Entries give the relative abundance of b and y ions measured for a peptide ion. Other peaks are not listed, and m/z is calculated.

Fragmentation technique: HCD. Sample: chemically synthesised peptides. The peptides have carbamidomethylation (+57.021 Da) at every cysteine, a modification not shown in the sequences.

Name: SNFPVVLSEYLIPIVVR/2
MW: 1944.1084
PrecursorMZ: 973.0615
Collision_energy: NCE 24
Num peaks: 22
175.1190 6 y1
202.0822 6 b2
274.1874 3 y2
349.1506 6 b3
373.2558 3 y3
545.2719 6 b5
583.3926 100 y5
644.3402 16 b6
696.4767 25 y6
757.4243 24 b7
798.9898 46 y14(2+)
809.5607 10 y7
844.4564 4 b8
872.5240 15 y15(2+)
1101.6666 13 y9
1136.5623 3 b10
1188.6987 33 y10
1249.6464 18 b11
1301.7827 22 y11
1362.7303 24 b12
1400.8512 13 y12
1596.9723 4 y14

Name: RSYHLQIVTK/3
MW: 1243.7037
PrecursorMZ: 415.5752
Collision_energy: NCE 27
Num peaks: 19
147.1128 19 y1
248.1605 18 y2
272.6350 34 b4(2+)
329.1770 11 b5(2+)
347.2289 10 y3
351.2314 5 y6(2+)
393.2063 100 b6(2+)
407.2037 21 b3
419.7609 3 y7(2+)
449.7483 67 b7(2+)
460.3130 15 y4
499.2825 17 b8(2+)
544.2626 52 b4
549.8063 7 b9(2+)
588.3715 21 y5
657.3467 12 b5
701.4556 14 y6
785.4053 9 b6
898.4894 4 b7

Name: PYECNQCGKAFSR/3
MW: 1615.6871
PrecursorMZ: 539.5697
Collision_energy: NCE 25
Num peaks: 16
261.1234 16 b2
262.1510 1 y2
333.1901 2 y6(2+)
390.1660 6 b3
409.2194 4 y3
413.2054 3 y7(2+)
477.2347 2 y8(2+)
480.2565 11 y4
550.1966 1 b4
608.3515 1 y5
614.2715 30 y10(2+)
665.3729 6 y6
678.7928 100 y11(2+)
760.3245 84 y12(2+)
792.2981 2 b6
825.4036 4 y7

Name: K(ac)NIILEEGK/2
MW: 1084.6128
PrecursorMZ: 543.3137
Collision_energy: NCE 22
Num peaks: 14
147.1128 4 y1
204.1343 30 y2
285.1557 73 b2
333.1768 29 y3
398.2398 73 b3
462.2195 32 y4
511.3239 38 b4
575.3035 70 y5
624.4079 13 b5
688.3876 100 y6
753.4505 13 b6
801.4716 92 y7
882.4931 19 b7
915.5146 27 y8